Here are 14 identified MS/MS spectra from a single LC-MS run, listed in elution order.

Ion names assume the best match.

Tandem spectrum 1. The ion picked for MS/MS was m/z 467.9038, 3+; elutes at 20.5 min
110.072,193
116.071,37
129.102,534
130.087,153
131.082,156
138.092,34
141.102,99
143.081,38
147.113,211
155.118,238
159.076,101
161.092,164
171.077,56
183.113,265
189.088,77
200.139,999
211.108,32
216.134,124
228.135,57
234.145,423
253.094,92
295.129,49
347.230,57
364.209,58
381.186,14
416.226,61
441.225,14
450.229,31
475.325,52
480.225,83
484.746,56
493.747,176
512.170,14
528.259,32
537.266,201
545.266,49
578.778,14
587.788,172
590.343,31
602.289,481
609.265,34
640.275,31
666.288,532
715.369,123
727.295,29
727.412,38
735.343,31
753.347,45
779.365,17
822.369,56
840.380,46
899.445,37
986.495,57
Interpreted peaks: 147.113 is y1 +K | 234.145 is y2 +S | 347.230 is y3 +I | 475.325 is y4 +K | 590.343 is y5 +D | 727.412 is y6 +H | 364.209 is y6^2 | 899.445 is y8 +GD | 450.229 is y8^2 | 986.495 is y9 +S | 493.747 is y9^2 | 537.266 is y10^2 +S | 587.788 is y11^2 +T | 228.135 is b2 +NL | 129.102 is y1-18 | 130.087 is y1-17 | 216.134 is y2-18 | 441.225 is y8-18^2 | 484.746 is y9-18^2 | 528.259 is y10-18^2 | 578.778 is y11-18^2 | 211.108 is b2-17 | 200.139 is a2 | 161.092 is TS-28 internal | 171.077 is TS-18 internal | 189.088 is TS internal | 253.094 is DH internal | 381.186 is HDK internal | 110.072 is H immonium
Sequence: NLTSSGDHDKISK [99%]
Mods: none; Error: -0.0 ppm; Intensity explained: 61%; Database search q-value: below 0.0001

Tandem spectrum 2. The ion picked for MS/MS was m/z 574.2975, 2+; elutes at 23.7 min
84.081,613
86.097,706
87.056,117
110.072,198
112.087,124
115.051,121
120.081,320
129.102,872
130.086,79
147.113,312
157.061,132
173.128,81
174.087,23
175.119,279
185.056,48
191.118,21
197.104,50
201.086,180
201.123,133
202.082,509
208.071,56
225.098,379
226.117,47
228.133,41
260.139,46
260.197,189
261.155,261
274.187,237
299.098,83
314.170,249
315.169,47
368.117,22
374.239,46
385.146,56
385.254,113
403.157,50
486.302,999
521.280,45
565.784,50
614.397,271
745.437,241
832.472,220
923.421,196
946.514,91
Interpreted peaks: 486.302 is y4 | 614.397 is y5 +K | 745.437 is y6 +M | 832.472 is y7 +S | 946.514 is y8 +N | 202.082 is b2 +SN | 403.157 is b4 +NS | 185.056 is b2-17 | 299.098 is b3-17 | 385.146 is b4-18 | 174.087 is a2 | 565.784 is p-17^2 | 84.081 is K-17 immonium | 86.097 is L/I immonium | 87.056 is N immonium | 112.087 is R-17 immonium
Sequence: SNNSMKPLRT [99%]
Mods: none; Error: -1.0 ppm; Intensity explained: 47%; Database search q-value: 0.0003

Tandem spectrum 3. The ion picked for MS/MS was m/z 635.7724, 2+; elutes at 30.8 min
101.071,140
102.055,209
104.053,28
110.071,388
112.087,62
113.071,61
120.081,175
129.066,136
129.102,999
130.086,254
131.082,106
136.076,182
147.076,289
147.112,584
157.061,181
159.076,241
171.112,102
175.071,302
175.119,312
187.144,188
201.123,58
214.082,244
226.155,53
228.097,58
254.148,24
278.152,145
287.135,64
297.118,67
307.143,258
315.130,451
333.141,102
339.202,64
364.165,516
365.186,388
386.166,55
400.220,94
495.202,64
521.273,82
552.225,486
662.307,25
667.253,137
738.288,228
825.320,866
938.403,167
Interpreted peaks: 147.112 is y1 +K | 307.143 is y2 +C[Carbamidomethyl] | 364.165 is y3 +G | 495.202 is y4 +M | 552.225 is y5 +G | 667.253 is y6 +D | 738.288 is y7 +A | 825.320 is y8 +S | 938.403 is y9 +I | 175.071 is b2 +SS | 333.141 is b4 +GT | 129.102 is y1-18 | 130.086 is y1-17 | 157.061 is b2-18 | 214.082 is b3-18 | 315.130 is b4-18 | 147.076 is a2 | 131.082 is GT-28 internal | 159.076 is GT internal | 201.123 is IS internal | 104.053 is M immonium
Sequence: SSGTISADGMGC[Carbamidomethyl]K [99%]
Mods: carbamidomethylation on C12; Error: -2.1 ppm; Intensity explained: 68%; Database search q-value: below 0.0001

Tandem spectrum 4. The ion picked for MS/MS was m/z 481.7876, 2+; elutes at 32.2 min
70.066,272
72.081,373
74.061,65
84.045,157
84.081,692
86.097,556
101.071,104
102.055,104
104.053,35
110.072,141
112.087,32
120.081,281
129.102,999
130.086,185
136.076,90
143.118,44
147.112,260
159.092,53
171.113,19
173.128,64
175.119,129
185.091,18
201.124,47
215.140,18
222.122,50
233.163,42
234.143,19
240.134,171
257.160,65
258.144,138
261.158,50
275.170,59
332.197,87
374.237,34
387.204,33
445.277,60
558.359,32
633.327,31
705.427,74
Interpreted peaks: 147.112 is y1 +K | 275.170 is y2 +Q | 374.237 is y3 +V | 445.277 is y4 +A | 558.359 is y5 +L | 705.427 is y6 +F | 258.144 is b2 +EK | 129.102 is y1-18 | 130.086 is y1-17 | 257.160 is y2-18 | 240.134 is b2-18 | 387.204 is b3-18 | 102.055 is a1 | 143.118 is AV-28 internal | 171.113 is AV internal | 233.163 is FL-28 internal | 261.158 is FL internal | 332.197 is FLA internal | 72.081 is V immonium | 84.045 is E-18 immonium | 84.081 is K-17 immonium | 86.097 is L/I immonium | 101.071 is Q immonium | 120.081 is F immonium
Sequence: EKFLAVQK [99%]
Mods: none; Error: +1.0 ppm; Intensity explained: 81%; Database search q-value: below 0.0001

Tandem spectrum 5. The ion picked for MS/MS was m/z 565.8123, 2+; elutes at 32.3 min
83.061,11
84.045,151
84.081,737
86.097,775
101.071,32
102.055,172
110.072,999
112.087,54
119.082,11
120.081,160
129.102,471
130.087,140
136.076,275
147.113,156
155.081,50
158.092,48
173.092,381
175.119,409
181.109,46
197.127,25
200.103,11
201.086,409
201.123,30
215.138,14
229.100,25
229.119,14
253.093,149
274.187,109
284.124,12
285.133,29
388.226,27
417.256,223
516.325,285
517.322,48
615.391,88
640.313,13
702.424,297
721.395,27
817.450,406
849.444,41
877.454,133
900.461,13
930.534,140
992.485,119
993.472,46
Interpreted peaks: 175.119 is y1 +R | 417.256 is y4 +GGK | 516.325 is y5 +V | 615.391 is y6 +V | 702.424 is y7 +S | 817.450 is y8 +D | 930.534 is y9 +I | 201.086 is b2 +AE | 158.092 is y1-17 | 173.092 is a2 | 201.123 is ID-28 internal | 229.119 is ID internal | 84.045 is E-18 immonium | 84.081 is K-17 immonium | 86.097 is L/I immonium | 102.055 is E immonium | 112.087 is R-17 immonium
Sequence: AEIDSVVGGKR [99%]
Mods: none; Error: +0.8 ppm; Intensity explained: 59%; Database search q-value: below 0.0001

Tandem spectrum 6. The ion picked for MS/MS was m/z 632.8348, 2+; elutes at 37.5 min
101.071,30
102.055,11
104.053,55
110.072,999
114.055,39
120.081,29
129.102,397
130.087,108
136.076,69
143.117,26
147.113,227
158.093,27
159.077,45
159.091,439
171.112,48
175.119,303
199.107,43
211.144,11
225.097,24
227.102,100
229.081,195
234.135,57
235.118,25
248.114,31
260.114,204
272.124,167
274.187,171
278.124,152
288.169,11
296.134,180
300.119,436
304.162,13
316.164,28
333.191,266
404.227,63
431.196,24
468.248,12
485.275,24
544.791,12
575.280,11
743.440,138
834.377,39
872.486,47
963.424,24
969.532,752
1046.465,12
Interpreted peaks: 175.119 is y1 +R | 274.187 is y2 +V | 743.440 is y6 | 872.486 is y7 +E | 969.532 is y8 +P | 485.275 is y8^2 | 159.077 is b2 +AS | 296.134 is b3 +H | 158.093 is y1-17 | 544.791 is y9-18^2 | 278.124 is b3-18 | 199.107 is PE-28 internal | 225.097 is SH internal | 227.102 is PE internal | 235.118 is HP internal | 468.248 is PELQ internal | 101.071 is Q immonium | 102.055 is E immonium | 110.072 is H immonium
Sequence: ASHPELQVEVR [99%]
Mods: none; Error: -1.7 ppm; Intensity explained: 51%; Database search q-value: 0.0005

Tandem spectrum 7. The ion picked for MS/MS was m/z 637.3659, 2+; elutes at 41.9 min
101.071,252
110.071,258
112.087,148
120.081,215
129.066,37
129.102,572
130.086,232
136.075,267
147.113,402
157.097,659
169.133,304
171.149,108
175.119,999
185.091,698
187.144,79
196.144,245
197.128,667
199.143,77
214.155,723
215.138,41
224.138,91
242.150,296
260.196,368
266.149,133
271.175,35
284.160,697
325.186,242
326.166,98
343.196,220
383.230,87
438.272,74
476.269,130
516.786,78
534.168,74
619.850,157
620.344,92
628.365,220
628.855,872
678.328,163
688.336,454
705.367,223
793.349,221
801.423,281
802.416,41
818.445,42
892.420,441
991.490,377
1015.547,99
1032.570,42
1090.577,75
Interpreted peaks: 175.119 is y1 +R | 705.367 is y6 | 818.445 is y7 +L | 1032.570 is y9 +TL | 516.786 is y9^2 | 242.150 is b2 +QL | 343.196 is b3 +T | 688.336 is y6-17 | 801.423 is y7-17 | 1015.547 is y9-17 | 224.138 is b2-18 | 325.186 is b3-18 | 326.166 is b3-17 | 438.272 is b4-18 | 101.071 is a1 | 214.155 is a2 | 628.365 is p-18^2 | 628.855 is p-17^2 | 112.087 is R-17 immonium
Sequence: QLTLLGSETRR [99%]
Mods: none; Error: +1.8 ppm; Intensity explained: 41%; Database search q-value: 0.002
Probably co-isolated: SPVVVDSDTDLK, 2+, precursor 637.83. Ions: 147.113 is y1 | 185.091 is b2 | 260.196 is y2 | 284.160 is b3 | 383.230 is b4 | 476.269 is y4 | 678.328 is y6 | 793.349 is y7 | 892.420 is y8 | 991.490 is y9

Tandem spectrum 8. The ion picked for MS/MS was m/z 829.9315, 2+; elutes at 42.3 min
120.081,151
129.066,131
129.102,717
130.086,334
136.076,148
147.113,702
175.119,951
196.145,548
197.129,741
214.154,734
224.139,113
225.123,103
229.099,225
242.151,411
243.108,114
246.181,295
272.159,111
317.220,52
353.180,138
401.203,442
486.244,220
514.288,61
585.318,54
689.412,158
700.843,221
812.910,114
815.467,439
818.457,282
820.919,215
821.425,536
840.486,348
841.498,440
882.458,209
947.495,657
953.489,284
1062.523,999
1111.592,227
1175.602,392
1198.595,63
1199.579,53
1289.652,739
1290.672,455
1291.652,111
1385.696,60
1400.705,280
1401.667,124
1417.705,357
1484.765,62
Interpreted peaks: 147.113 is y1 +K | 246.181 is y2 +V | 486.244 is b4 | 882.458 is b7 +PLW | 953.489 is b8 +A | 1198.595 is b11 +SAS | 129.102 is y1-18 | 130.086 is y1-17 | 821.425 is p-17^2
Sequence: NSQRPLWASASNTVK [90%]
Mods: none; Error: -3.1 ppm; Intensity explained: 22%; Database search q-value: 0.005

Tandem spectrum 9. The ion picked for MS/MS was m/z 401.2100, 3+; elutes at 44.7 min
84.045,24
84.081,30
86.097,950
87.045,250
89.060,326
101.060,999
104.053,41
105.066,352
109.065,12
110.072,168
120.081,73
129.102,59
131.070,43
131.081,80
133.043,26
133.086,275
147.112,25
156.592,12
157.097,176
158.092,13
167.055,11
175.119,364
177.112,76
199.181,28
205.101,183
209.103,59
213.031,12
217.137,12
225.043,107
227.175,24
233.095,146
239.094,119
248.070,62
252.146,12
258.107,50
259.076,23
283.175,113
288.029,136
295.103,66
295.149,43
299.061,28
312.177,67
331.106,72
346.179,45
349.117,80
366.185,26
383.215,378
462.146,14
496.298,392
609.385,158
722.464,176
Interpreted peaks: 175.119 is y1 +R | 312.177 is y2 +H | 156.592 is y2^2 | 383.215 is y3 +A | 496.298 is y4 +I | 609.385 is y5 +I | 722.464 is y6 +L | 248.070 is b2 +SC[Carbamidomethyl] | 349.117 is b3 +T | 158.092 is y1-17 | 295.149 is y2-17 | 366.185 is y3-17 | 331.106 is b3-18 | 462.146 is b4-18 | 199.181 is LI-28 internal | 205.101 is TM-28 internal | 209.103 is AH internal | 227.175 is LI internal | 233.095 is TM internal | 346.179 is TML internal | 86.097 is L/I immonium | 104.053 is M immonium | 110.072 is H immonium | 133.043 is C(cam) immonium
Sequence: SC[Carbamidomethyl]TMLIIAHR [99%]
Mods: carbamidomethylation on C2; Error: -2.1 ppm; Intensity explained: 50%; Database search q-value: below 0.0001

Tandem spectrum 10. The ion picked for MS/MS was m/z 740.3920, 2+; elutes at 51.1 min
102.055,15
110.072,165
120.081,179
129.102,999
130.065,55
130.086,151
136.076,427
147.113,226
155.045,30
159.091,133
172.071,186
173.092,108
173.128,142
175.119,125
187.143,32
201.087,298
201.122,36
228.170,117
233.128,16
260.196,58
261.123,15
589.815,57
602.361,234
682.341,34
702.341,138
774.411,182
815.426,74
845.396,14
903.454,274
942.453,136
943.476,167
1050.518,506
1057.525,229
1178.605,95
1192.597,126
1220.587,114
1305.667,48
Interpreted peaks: 147.113 is y1 +K | 260.196 is y2 +I | 1178.605 is y9 | 589.815 is y9^2 | 201.122 is b2 +SI | 702.341 is b6 | 815.426 is b7 +L | 943.476 is b8 +Q | 1057.525 is b9 +N | 1220.587 is b10 +Y | 129.102 is y1-18 | 130.086 is y1-17 | 173.128 is a2 | 1192.597 is a10 | 102.055 is E immonium | 136.076 is Y immonium
Sequence: SITREDLQNYIK [99%]
Mods: none; Error: -2.3 ppm; Intensity explained: 51%; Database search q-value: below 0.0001

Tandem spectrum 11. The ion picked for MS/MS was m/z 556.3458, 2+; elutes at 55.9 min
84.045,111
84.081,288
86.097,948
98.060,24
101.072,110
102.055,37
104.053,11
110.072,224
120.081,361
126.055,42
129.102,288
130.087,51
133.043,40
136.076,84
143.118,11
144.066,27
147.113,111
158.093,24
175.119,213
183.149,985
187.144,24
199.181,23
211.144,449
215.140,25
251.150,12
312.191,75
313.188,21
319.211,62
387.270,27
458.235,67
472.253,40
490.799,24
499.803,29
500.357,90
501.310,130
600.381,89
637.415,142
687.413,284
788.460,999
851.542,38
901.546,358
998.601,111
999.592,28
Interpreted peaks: 175.119 is y1 +R | 501.310 is y4 +VQV | 600.381 is y5 +V | 687.413 is y6 +S | 788.460 is y7 +T | 901.546 is y8 +I | 998.601 is y9 +P | 499.803 is y9^2 | 211.144 is b2 +IP | 158.093 is y1-17 | 490.799 is y9-18^2 | 183.149 is a2 | 187.144 is IT-28 internal | 215.140 is IT internal | 312.191 is PIT internal | 84.045 is Q-17 immonium | 86.097 is L/I immonium | 101.072 is Q immonium
Sequence: IPITSVVQVR [99%]
Mods: none; Error: +0.9 ppm; Intensity explained: 70%; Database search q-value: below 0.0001

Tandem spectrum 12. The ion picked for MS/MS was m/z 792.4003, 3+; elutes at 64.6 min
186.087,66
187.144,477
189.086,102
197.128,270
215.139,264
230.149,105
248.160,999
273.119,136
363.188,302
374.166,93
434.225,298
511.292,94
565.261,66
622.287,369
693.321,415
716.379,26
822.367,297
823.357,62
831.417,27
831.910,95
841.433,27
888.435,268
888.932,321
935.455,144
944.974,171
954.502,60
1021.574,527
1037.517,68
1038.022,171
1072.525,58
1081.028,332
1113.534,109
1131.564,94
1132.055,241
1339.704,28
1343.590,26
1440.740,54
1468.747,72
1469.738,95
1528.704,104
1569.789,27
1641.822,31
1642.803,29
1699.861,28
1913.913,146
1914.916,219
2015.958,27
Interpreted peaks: 248.160 is y2 +TK | 363.188 is y3 +D | 434.225 is y4 +A | 565.261 is y5 +M | 622.287 is y6 +G | 693.321 is y7 +A | 822.367 is y8 +E | 935.455 is y9 +L | 831.417 is y16^2 | 888.435 is y17^2 +N | 944.974 is y18^2 +L | 1037.517 is y20^2 +GQ | 1081.028 is y21^2 +S | 1131.564 is y22^2 +T | 215.139 is b2 +IT | 1440.740 is b14 | 230.149 is y2-18 | 1072.525 is y21-17^2 | 197.128 is b2-18 | 187.144 is a2 | 186.087 is GQ internal | 189.086 is TS internal | 273.119 is SGQ internal | 374.166 is TSGQ internal | 888.932 is y17^2+i
Sequence: ITSGQLNAAARDELLEAGMADTK [99%]
Mods: none; Error: -0.3 ppm; Intensity explained: 72%; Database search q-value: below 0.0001

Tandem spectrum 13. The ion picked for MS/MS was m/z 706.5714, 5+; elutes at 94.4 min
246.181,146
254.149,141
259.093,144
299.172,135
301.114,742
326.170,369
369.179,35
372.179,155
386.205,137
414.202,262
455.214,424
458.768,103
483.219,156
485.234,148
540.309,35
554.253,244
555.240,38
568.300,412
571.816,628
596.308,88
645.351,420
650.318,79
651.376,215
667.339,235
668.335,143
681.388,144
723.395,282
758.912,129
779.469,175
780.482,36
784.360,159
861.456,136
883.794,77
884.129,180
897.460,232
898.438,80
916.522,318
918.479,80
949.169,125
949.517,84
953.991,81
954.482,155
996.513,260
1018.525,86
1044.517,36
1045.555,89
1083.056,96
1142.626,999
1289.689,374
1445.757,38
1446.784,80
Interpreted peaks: 246.181 is y2 +VK | 651.376 is y5 +YEI | 779.469 is y6 +K | 916.522 is y7 +H | 458.768 is y7^2 | 1045.555 is y8 +E | 1142.626 is y9 +P | 571.816 is y9^2 | 1289.689 is y10 +F | 645.351 is y10^2 | 723.395 is y12^2 +GV | 758.912 is y13^2 +A | 918.479 is y16^2 +DGF | 953.991 is y17^2 +A | 301.114 is b3 +DAN | 414.202 is b4 +L | 485.234 is b5 +A | 554.253 is b6-18 | 555.240 is b6-17 | 667.339 is b7-18 | 668.335 is b7-17 | 386.205 is a4 | 259.093 is EE internal | 299.172 is ANL internal | 326.170 is PVE internal | 372.179 is EEL internal | 455.214 is PVEE internal | 568.300 is PVEEL internal | 681.388 is PVEELI internal | 784.360 is PEHKYE internal
Sequence: DANLASIPVEELIEKADGFAGVFPEHKYEIVK [90%]
Mods: none; Error: +0.5 ppm; Intensity explained: 78%; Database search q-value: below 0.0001

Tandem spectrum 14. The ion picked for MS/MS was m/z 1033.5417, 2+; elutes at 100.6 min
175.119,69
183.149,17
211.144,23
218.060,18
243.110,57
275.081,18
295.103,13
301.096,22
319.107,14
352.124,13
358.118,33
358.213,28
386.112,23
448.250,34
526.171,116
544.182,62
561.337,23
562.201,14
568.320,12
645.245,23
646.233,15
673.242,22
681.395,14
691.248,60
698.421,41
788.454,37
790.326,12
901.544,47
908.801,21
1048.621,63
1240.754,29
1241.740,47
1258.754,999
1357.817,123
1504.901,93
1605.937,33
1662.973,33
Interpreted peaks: 175.119 is y1 +R | 448.250 is y4 +SSV | 561.337 is y5 +I | 788.454 is y7 +NL | 901.544 is y8 +L | 1048.621 is y9 +F | 1258.754 is y11 +PL | 1357.817 is y12 +V | 1504.901 is y13 +F | 1605.937 is y14 +T | 1662.973 is y15 +G | 562.201 is b6 | 1240.754 is y11-18 | 1241.740 is y11-17 | 386.112 is b4-18 | 544.182 is b6-18 | 691.248 is b7-18 | 790.326 is b8-18 | 183.149 is PL-28 internal | 211.144 is PL internal | 218.060 is GC[Carbamidomethyl] internal | 275.081 is GGC[Carbamidomethyl] internal | 301.096 is C[Carbamidomethyl]GT-18 internal | 319.107 is C[Carbamidomethyl]GT internal | 358.213 is PLF internal | 698.421 is PLFLNL internal
Sequence: EGGC[Carbamidomethyl]GTFVPLFLNLISSVR [99%]
Mods: carbamidomethylation on C4; Error: +1.1 ppm; Intensity explained: 85%; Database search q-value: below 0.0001

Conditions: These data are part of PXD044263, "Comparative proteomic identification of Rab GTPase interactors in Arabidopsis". Material from Arabidopsis thaliana was analysed. Sample conditions: strain: Col-0; material: roots; treatment: naphthyl acetic acid; dose: 5 µM; time: 3 days after treatment (17 days growth); medium: 0.3x Murashige and Skoog, 1% sucrose, liquid; extract: anti-GFP co-immunoprecipitation of crosslinked microsomes. The peptides come from proteins digested with trypsin. Mass spectrometer: Q Exactive.